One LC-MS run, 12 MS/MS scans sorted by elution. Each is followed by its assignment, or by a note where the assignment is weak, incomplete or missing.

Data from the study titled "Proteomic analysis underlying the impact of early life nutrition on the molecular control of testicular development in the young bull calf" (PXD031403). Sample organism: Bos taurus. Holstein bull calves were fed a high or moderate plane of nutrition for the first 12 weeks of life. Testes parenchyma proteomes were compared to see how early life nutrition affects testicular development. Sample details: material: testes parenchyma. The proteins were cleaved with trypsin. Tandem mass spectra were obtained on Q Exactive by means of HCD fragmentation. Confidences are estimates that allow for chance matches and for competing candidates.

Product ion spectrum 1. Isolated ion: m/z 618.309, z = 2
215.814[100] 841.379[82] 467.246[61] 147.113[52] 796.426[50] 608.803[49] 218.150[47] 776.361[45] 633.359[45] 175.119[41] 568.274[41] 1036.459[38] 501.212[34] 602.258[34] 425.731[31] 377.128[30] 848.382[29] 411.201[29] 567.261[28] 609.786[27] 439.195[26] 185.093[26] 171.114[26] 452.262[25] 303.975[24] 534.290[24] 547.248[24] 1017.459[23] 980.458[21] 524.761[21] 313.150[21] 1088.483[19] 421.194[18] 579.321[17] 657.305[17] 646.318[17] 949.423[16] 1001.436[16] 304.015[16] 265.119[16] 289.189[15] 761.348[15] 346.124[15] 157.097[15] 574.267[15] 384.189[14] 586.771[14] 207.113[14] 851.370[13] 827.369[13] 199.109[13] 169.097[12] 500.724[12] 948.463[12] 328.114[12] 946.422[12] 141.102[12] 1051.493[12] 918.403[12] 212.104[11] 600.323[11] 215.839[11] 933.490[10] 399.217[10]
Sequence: VSDHYVSSAAAK as its M+1 isotope - very high, 99%
Chemical formula: C53H83N15O19
Cleavages seen: 9 of 11
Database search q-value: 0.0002
Peak identities: y1 = 147.113 | y2 = 218.150 | y3 = 289.189 | y6 = 534.290 | y7 = 633.359 | y8 = 796.426 | y9 = 933.490 | y9 2+ = 467.246 | y10 2+ = 524.761 | y11 2+ = 568.274 | b4 = 439.195 | b5 = 602.258 | b9 = 946.422 | b10 = 1017.459 | b2-H2O = 169.097 | a4 = 411.201 | a5 = 574.267 | parent-H2O 2+ = 608.803

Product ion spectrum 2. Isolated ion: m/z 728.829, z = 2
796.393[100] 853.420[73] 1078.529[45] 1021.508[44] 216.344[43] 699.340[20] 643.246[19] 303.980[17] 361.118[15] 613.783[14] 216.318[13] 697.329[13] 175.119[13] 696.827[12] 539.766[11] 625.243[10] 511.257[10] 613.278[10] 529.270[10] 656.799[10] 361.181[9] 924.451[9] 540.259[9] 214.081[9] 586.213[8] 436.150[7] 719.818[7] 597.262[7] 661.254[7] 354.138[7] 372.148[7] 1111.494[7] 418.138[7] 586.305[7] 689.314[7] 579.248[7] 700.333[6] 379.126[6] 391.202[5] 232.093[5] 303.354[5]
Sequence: SGSM(ox)GPAGPP(ox)GPAGER - moderate, 70%
Peak identities: y1 = 175.119 | y3 = 361.181 | y5 = 529.270 | y6 = 586.305 | y7 = 699.340 | y8 = 796.393 | y9 = 853.420 | y10 = 924.451 | y11 = 1021.508 | y11 2+ = 511.257 | y12 = 1078.529 | y12 2+ = 539.766 | y13 2+ = 613.278 | y14 2+ = 656.799 | b3 = 232.093 | b4 = 379.126 | b5 = 436.150 | b8 = 661.254 | b3-H2O = 214.081 | b4-H2O = 361.118 | b5-CH4SO = 372.148 | b5-H2O = 418.138 | b8-CH4SO = 597.262 | b8-H2O = 643.246 | parent-CH4SO 2+ = 696.827 | parent-H2O 2+ = 719.818 | y13 2+ M+1 = 613.783 | parent-CH4SO 2+ M+1 = 697.329

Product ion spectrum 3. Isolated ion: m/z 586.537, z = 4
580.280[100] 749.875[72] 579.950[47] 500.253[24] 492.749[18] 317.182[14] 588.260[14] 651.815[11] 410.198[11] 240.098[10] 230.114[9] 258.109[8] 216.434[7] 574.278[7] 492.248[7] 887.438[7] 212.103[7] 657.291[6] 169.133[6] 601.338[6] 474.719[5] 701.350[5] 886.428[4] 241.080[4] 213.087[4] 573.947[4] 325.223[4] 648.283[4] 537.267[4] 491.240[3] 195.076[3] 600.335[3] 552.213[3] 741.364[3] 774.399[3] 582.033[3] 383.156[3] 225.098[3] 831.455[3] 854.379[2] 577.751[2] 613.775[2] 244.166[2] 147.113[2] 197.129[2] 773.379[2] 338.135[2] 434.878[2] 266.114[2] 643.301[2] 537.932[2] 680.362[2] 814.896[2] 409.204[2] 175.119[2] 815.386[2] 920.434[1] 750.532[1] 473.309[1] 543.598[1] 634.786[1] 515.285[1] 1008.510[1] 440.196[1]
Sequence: SHDSQERVTEGSPTGSVDTKPK as its M+1 isotope - moderate, 75%
Peak identities: y1 = 147.113 | y2 = 244.166 | y4 = 473.309 | y8 = 831.455 | y10 2+ = 515.285 | b2 = 225.098 | b11 2+ = 613.775 | b12 2+ = 657.291 | b12-H2O 2+ = 648.283 | parent-NH3 4+ = 582.033

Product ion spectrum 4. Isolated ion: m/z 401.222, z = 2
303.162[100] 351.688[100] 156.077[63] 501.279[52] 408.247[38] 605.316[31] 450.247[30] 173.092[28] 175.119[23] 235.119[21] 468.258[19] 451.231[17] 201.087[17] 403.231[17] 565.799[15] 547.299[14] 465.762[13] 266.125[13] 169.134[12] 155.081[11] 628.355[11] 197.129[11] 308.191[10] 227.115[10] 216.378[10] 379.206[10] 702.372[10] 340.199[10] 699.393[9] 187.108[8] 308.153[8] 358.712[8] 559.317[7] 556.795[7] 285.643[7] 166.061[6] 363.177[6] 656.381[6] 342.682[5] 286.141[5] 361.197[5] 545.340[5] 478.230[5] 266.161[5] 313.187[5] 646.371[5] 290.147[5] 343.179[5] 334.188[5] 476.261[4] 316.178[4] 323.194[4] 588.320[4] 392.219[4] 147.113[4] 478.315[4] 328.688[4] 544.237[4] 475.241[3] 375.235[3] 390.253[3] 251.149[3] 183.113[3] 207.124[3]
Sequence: VPHQLAH - very high, 99%
Chemical formula: C36H56N12O9
Cleavages seen: 6 of 6
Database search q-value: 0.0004
Peak identities: y1 = 156.077 | y2 = 227.115 | y3 = 340.199 | y4 = 468.258 | y5 = 605.316 | y5 2+ = 303.162 | y6 = 702.372 | y6 2+ = 351.688 | b2 = 197.129 | b3 = 334.188 | b6 = 646.371 | y4-H2O = 450.247 | y4-NH3 = 451.231 | y6-NH3 2+ = 343.179 | b3-H2O = 316.178 | b6-H2O = 628.355 | a2 = 169.134 | parent-H2O 2+ = 392.219 | internal PH-CO = 207.124 | internal PH = 235.119 | internal HQ = 266.125 | internal QLA = 313.187 | internal PHQ = 363.177 | internal PHQL = 476.261 | internal PHQLA = 547.299

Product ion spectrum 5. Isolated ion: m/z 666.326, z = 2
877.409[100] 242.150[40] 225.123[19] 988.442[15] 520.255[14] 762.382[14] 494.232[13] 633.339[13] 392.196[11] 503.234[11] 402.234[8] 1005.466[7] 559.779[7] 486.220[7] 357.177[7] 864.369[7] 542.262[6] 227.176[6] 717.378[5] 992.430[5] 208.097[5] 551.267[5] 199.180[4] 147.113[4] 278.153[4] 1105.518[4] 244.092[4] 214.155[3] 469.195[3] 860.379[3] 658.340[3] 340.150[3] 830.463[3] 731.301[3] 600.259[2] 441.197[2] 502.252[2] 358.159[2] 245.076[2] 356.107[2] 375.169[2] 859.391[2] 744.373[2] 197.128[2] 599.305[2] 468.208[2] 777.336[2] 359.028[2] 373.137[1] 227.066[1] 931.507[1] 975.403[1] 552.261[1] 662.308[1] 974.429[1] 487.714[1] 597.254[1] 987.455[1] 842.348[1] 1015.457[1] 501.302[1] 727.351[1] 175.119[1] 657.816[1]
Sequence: N(deam)GGGNTLSEVPSAK - moderate, 70%; alternatively NGGGN(deam)TLSEVPSAK - very low, 10%
Peak identities (best match): y1 = 147.113 | y4 = 402.234 | y5 = 501.302 | y7 = 717.378 | y8 = 830.463 | y9 = 931.507 | parent-NH3 2+ = 657.816

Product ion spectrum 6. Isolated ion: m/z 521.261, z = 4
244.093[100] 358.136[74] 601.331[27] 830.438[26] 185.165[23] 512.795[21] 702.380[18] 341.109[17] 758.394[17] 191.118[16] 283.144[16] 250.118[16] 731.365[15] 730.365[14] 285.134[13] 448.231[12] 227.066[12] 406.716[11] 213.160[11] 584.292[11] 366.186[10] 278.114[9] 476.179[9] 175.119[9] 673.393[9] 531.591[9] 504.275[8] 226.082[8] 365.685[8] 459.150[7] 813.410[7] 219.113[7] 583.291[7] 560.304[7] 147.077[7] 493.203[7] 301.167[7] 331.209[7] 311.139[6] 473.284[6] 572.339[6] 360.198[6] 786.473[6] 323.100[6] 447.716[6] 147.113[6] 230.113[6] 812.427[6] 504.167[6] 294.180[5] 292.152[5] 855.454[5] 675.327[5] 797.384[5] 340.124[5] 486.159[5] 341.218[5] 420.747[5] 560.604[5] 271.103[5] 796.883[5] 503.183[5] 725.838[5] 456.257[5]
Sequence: unassigned

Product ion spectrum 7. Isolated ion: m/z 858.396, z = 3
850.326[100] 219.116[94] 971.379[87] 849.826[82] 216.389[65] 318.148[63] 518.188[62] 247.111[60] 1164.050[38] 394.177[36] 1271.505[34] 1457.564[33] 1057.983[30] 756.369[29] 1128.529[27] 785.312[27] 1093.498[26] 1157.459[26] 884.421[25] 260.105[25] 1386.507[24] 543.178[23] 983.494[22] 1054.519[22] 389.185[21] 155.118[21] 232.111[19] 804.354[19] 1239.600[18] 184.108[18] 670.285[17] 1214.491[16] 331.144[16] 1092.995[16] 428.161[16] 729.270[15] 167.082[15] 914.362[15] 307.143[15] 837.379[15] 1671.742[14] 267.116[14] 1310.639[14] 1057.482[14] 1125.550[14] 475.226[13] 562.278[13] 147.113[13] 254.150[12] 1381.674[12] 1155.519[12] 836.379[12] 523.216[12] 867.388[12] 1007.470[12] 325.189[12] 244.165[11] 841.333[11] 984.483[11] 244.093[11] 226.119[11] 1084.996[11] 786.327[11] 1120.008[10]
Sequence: M(ox)VAAATN(deam)NLC(cam)EAANAAVQGHASQEK - very low, 30%; alternatively M(ox)VAAATNN(deam)LC(cam)EAANAAVQGHASQEK - very low, 30%
Peak identities (best match): y1 = 147.113 | y5 = 562.278 | y7 = 756.369 | y8 = 884.421 | y9 = 983.494 | y10 = 1054.519 | y11 = 1125.550 | y12 = 1239.600 | y13 = 1310.639 | y14 = 1381.674 | y20 2+ = 1057.482 | y21 2+ = 1092.995 | y22 2+ = 1128.529 | y23 2+ = 1164.050 | b2 = 247.111 | b3 = 318.148 | b4 = 389.185 | y8-NH3 = 867.388 | y22-NH3 2+ = 1120.008 | y23-NH3 2+ = 1155.519 | b3-CH4SO = 254.150 | b4-CH4SO = 325.189 | b17-H2O = 1671.742 | a2 = 219.116 | y20 2+ M+1 = 1057.983 | y21 2+ M+1 = 1093.498

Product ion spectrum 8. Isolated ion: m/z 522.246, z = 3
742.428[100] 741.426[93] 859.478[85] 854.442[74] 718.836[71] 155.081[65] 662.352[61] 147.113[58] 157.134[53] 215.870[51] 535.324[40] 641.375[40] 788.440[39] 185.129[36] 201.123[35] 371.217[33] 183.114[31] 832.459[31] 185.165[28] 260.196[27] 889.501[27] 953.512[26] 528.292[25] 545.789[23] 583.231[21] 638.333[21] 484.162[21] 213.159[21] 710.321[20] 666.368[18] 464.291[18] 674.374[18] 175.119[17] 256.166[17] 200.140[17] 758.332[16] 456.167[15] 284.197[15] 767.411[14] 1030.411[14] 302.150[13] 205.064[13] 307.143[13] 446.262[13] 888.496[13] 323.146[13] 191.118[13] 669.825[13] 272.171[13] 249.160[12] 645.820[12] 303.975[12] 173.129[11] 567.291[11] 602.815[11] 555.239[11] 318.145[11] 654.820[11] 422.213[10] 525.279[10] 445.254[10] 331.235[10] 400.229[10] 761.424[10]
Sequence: GAC(cam)AN(deam)HVSTMAGFLK - high, 90%
Chemical formula: C66H105N19O21S2
Cleavages seen: 10 of 14
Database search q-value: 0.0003
Peak identities: y1 = 147.113 | y2 = 260.196 | y4 = 464.291 | y5 = 535.324 | y6 = 666.368 | y7 = 767.411 | y8 = 854.442 | y9 = 953.512 | y10 2+ = 545.789 | y13 2+ = 718.836 | b10 = 1030.411 | y13-NH3 2+ = 710.321 | internal C(cam)AN(deam)H = 484.162

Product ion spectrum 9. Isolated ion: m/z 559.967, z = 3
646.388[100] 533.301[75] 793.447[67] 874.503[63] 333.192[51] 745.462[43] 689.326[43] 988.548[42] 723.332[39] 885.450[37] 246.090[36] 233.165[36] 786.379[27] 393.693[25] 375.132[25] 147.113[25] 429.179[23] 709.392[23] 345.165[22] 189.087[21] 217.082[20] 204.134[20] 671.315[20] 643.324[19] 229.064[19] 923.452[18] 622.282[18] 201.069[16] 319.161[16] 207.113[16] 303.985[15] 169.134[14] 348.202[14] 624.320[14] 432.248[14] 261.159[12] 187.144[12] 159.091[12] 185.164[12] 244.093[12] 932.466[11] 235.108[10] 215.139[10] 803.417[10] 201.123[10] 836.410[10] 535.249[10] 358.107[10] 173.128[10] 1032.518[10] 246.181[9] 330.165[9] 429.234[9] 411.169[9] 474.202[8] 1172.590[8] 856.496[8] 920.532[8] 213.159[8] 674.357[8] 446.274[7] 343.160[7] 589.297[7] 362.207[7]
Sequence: PLHPEDPVFLTLDGK - very high, 99%
Chemical formula: C78H120N18O23
Cleavages seen: 10 of 14
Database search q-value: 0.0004
Peak identities: y1 = 147.113 | y2 = 204.134 | y3 = 319.161 | y4 = 432.248 | y5 = 533.301 | y7 = 793.447 | b3 = 348.202 | b6 = 689.326 | b6 2+ = 345.165 | b7 = 786.379 | b7 2+ = 393.693 | b8 = 885.450 | b9 = 1032.518 | y8-H2O = 874.503 | b6-H2O = 671.315 | internal LT-CO = 187.144 | internal LT = 215.139 | internal FL-CO = 233.165 | internal FL = 261.159 | internal TLD = 330.165 | internal FLT = 362.207

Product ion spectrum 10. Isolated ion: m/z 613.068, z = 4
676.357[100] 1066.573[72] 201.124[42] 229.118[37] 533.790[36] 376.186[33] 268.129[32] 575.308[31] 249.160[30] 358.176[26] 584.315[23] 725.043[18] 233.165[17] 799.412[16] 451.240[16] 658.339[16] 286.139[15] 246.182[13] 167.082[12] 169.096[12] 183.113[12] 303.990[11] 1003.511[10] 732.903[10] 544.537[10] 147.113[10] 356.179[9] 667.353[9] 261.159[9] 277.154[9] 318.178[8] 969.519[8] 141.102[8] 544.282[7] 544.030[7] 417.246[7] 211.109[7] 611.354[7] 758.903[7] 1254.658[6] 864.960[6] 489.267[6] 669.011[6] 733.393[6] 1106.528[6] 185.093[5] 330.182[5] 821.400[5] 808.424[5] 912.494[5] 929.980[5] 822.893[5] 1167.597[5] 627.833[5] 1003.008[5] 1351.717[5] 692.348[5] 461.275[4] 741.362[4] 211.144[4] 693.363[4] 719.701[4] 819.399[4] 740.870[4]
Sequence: YLPAFENVLK(cam)SHGQDYLVGNK - very low, 30%; alternatively YLPAFENVLKSH(cam)GQDYLVGNK - very low, 5%
Peak identities (best match): y1 = 147.113 | y2 = 261.159 | y3 = 318.178 | y4 = 417.246 | y7 = 808.424 | y15 2+ = 864.960 | y17 2+ = 1003.008 | y17 3+ = 669.011 | y19 3+ = 725.043 | y19 4+ = 544.030 | b2 = 277.154 | y6-NH3 = 676.357 | y14-NH3 2+ = 799.412 | a2 = 249.160 | y19 4+ M+1 = 544.282 | y19 4+ M+2 = 544.537 | y17 2+ M+1 = 1003.511

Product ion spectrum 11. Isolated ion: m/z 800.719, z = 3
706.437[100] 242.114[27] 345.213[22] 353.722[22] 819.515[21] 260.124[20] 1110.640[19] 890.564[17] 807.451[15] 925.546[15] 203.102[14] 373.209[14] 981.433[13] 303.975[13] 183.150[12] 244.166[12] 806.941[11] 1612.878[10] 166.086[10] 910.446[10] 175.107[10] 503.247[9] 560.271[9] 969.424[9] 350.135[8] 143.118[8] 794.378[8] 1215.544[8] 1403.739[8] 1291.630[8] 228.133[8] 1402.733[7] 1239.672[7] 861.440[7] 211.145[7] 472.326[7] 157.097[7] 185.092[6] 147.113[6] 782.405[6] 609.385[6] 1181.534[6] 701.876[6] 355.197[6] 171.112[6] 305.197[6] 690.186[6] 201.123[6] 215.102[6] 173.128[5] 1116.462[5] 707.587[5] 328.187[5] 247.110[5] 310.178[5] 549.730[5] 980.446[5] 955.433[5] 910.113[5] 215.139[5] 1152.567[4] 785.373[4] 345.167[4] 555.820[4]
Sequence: LNASSLGQFTAQSLSEEYYYK as its M+1 isotope - moderate, 70%
Peak identities: y1 = 147.113 | y2 = 310.178 | y7 = 981.433 | y9 = 1181.534 | b2 = 228.133 | y16-NH3 2+ = 955.433 | parent-H2O 3+ = 794.378

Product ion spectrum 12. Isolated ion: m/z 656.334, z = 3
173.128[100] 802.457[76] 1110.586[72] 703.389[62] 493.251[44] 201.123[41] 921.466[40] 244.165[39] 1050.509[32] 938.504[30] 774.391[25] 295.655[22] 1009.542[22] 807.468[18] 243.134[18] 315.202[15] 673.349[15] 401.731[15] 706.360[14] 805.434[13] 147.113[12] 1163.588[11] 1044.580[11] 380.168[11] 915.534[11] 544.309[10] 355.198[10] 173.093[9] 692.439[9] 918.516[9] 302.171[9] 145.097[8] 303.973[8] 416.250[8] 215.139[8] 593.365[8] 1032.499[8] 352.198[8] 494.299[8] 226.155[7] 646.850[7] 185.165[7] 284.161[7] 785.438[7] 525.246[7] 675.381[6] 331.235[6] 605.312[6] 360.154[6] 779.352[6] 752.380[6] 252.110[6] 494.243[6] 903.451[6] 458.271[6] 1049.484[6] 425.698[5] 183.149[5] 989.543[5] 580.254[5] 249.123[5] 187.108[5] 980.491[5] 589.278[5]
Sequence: C(cam)HAPLAQ(deam)AQALVTSELEK - low, 50%
Peak identities: y1 = 147.113 | y5 = 605.312 | y6 = 706.360 | y7 = 805.434 | y8 = 918.516 | y9 = 989.543 | b7 = 779.352 | b8 2+ = 425.698 | b10 = 1049.484 | b10 2+ = 525.246